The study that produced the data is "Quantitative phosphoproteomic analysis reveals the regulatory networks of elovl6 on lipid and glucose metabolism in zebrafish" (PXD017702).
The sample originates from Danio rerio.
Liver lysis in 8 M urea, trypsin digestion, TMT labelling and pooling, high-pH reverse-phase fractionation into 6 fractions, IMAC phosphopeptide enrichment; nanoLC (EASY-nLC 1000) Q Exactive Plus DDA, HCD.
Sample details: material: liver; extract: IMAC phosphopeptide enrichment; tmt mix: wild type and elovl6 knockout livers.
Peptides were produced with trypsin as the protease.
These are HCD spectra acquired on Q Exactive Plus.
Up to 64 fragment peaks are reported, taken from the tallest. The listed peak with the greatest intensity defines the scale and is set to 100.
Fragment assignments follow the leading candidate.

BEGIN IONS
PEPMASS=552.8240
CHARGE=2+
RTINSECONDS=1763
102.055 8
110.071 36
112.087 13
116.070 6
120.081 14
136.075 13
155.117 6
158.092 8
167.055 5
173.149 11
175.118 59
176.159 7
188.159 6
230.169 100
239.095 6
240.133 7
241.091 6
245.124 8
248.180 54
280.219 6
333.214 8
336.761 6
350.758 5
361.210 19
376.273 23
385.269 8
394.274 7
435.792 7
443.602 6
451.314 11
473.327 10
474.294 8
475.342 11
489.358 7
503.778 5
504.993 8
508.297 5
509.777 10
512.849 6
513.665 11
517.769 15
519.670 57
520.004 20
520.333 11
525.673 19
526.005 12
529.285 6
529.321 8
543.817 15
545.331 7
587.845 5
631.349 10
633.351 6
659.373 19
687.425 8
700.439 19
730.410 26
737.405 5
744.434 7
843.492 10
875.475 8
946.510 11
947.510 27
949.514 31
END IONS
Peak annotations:
y1 175.118
y6 631.349
y7 744.434
b1 361.210
b2 474.294
b3 545.331
b4 659.373
b5 730.410
b6 843.492
y1-NH3 158.092
y2-NH3 245.124
a1 333.214
parent-H2O^2+ 543.817
imm R-NH3 112.087
cleaved tag 230.169
Sequence: (+229.16)-MIANALSR
Estimated confidence: 99%
Alternative assignments: none
Modified residues: a TMT 6/10/11-plex tag on the N-terminus
Elemental formula: C44[13C]4H86N13[15N]O13S
Theoretical neutral mass: 1103.6324 Da
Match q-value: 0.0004
From protein: Si:ch211-160d20.3 (si:ch211-160d20.3, Q1JQ47)
Position in protein: 106-113
Precursor neutral mass: 1103.633 Da